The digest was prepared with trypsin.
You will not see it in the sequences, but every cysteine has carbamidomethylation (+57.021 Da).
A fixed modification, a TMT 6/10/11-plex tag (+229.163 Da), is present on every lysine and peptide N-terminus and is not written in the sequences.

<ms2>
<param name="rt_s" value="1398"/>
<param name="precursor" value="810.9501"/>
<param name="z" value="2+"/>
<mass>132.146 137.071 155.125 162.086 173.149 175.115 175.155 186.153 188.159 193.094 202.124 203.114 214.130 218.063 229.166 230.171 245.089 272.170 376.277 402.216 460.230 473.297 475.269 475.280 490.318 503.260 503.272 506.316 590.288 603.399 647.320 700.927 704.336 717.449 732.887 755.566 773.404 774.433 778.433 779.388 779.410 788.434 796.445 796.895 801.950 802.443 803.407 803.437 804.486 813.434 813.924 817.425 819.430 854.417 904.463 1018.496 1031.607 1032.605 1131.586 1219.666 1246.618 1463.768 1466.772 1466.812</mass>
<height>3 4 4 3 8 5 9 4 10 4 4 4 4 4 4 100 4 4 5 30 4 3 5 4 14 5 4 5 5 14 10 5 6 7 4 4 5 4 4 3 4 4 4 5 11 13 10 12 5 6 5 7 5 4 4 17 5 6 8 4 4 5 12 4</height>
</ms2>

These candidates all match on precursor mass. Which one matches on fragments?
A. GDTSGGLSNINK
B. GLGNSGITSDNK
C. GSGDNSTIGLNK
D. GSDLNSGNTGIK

GDTSGGLSNINK, listed as A. Ion matches (b and y): 16 for A, 3 for B, 5 for C and 2 for D.

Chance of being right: 99%
Peak annotations: 376.277 is y1, 490.318 is y2, 603.399 is y3, 717.449 is y4, 804.486 is y5, 1031.607 is y8, 1219.666 is y10, 402.216 is b2, 503.272 is b3, 590.288 is b4, 647.320 is b5, 704.336 is b6, 817.425 is b7, 904.463 is b8, 1018.496 is b9, 1131.586 is b10, 473.297 is y2-17, 475.269 is a3, 801.950 is precursor-18(2+), 802.443 is precursor-17(2+), 230.171 is tag ion, 1032.605 is y8 isotope